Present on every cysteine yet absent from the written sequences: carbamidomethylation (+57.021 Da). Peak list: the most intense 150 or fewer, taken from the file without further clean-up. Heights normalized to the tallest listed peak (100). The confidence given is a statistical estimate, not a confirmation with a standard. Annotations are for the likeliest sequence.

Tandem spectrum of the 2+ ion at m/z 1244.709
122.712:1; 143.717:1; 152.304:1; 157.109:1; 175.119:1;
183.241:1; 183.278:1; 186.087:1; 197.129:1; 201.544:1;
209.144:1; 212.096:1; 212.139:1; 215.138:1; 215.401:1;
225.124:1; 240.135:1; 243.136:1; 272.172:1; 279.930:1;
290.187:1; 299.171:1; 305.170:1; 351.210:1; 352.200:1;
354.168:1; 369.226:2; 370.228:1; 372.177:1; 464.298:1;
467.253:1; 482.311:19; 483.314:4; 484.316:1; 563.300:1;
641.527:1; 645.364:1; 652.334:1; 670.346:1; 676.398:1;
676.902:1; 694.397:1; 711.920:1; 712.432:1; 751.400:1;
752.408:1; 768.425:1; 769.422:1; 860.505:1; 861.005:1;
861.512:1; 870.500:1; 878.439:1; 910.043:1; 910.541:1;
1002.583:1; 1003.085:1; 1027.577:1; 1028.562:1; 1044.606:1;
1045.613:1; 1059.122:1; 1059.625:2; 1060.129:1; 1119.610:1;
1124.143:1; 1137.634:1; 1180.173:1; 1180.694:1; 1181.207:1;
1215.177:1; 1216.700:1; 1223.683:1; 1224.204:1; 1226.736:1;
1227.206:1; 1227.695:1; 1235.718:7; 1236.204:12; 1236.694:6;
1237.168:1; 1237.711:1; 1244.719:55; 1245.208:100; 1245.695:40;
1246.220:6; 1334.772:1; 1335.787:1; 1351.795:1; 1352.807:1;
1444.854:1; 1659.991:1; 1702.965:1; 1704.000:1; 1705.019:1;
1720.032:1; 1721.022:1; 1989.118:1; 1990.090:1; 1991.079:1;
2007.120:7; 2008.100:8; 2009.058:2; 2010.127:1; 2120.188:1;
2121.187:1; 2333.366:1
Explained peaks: y1 at 175.119; y2 at 272.172; y3 at 369.226; y4 at 482.311; y6 at 694.397; y9 at 1044.606; y12 at 1351.795; y12²⁺ at 676.398; y13²⁺ at 711.920; y16 at 1720.032; y16²⁺ at 860.505; y17²⁺ at 910.043; y19²⁺ at 1002.583; y20²⁺ at 1059.122; y22²⁺ at 1180.173; b2 at 243.136; b3 at 372.177; b6 at 670.346; b7 at 769.422; b11 at 1137.634; b19 at 2007.120; b20 at 2120.188; y1-H2O at 157.109; y3-NH3 at 352.200; y4-H2O at 464.298; y9-NH3 at 1027.577; y12-NH3 at 1334.772; y16-NH3 at 1702.965; b2-H2O at 225.124; b3-H2O at 354.168; b4-H2O at 467.253; b6-H2O at 652.334; b7-H2O at 751.400; b11-H2O at 1119.610; b19-H2O at 1989.118; b19-NH3 at 1990.090; a2 at 215.138; prec-H2O²⁺ at 1235.718; prec-NH3²⁺ at 1236.204; internal-GQ at 186.087; internal-VP at 197.129; internal-LGQ at 299.171; internal-PPRPD at 563.300; y3 M+1 at 370.228; y4 M+1 at 483.314; y4 M+2 at 484.316; y12²⁺ M+1 at 676.902; b7-H2O M+1 at 752.408; y16²⁺ M+1 at 861.005; y16²⁺ M+2 at 861.512; y17²⁺ M+1 at 910.541; y19²⁺ M+1 at 1003.085; y9 M+1 at 1045.613; y20²⁺ M+1 at 1059.625; y20²⁺ M+2 at 1060.129; y12 M+1 at 1352.807; y16 M+1 at 1721.022; b19-NH3 M+1 at 1991.079; b20 M+1 at 2121.187
ID: ELELGQVPLSAPPLPPRPDLPPR
Confidence: very strong
Matched intensity: 24%
Backbone bonds with an ion: 14 of 22
From protein: E3 ubiquitin-protein ligase CBL-C (CBLC, Q9ULV8)
Species: Homo sapiens
Precursor neutral mass: 2487.403 Da

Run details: Source organism: Homo sapiens. The digesting enzyme was trypsin. Spectra were acquired by HCD fragmentation.